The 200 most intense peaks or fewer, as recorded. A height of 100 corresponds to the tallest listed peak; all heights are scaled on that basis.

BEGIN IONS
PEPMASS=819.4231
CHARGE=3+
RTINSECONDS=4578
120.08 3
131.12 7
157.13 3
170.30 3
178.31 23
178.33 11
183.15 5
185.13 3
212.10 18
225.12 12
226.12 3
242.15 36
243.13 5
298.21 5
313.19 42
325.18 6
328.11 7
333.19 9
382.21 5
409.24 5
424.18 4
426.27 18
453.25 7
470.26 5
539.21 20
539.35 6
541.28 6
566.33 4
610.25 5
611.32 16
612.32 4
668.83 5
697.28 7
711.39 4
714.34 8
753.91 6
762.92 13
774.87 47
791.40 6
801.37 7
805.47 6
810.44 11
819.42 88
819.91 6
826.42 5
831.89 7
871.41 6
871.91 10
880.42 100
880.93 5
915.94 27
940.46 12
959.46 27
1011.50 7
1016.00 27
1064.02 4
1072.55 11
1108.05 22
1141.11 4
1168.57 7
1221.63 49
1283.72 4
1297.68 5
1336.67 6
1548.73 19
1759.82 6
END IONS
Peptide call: IQALLSAPNPDDPLANDVAAHWK
Confidence: 0.99
Could also be: none found
Mods: none | Monoisotopic mass: 2455.2496 Da | Precursor error: -0.9 ppm | Matched intensity: 79% | Neutral mass: 2455.247 Da | Residues whose order the peaks leave open: I1-Q2, P10-D11, P13-L14, V18-A19, A20-H21, W22-K23
Peak labels:
AL-28 internal	157.13
AL internal	185.13
PN internal	212.10
b(2)-17	225.12
b(2)	242.15
ALL internal	298.21
b(3)	313.19
PDD internal	328.11
y(2)	333.19
b(4)-17	409.24
PNPD internal	424.18
b(4)	426.27
PNPDD internal	539.21
b(5)	539.35
y(4)	541.28
y(11)(2+)	611.32
y(12)(2+)	668.83
y(6)	711.39
y(14)(2+)	774.87
parent(3+)	819.42
y(7)	826.42
y(15)(2+)	831.89
y(16)-18(2+)	871.41
y(16)-17(2+)	871.91
y(16)(2+)	880.42
y(16)(2+) iso1	880.93
y(17)(2+)	915.94
y(8)	940.46
y(18)(2+)	959.46
y(9)	1011.50
y(19)(2+)	1016.00
y(20)-17(2+)	1064.02
y(20)(2+)	1072.55
y(21)(2+)	1108.05
y(11)	1221.63
y(12)	1336.67
y(14)	1548.73
y(16)	1759.82

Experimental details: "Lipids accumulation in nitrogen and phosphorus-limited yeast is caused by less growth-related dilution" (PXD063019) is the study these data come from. Species listed for the study: Yarrowia lipolytica and Rhodotorula toruloides. The sample: strain: IFO0880; material: cells; method: label-free data-dependent acquisition, Orbitrap Fusion Lumos. Protease used: trypsin. MS2 fragmentation method: HCD.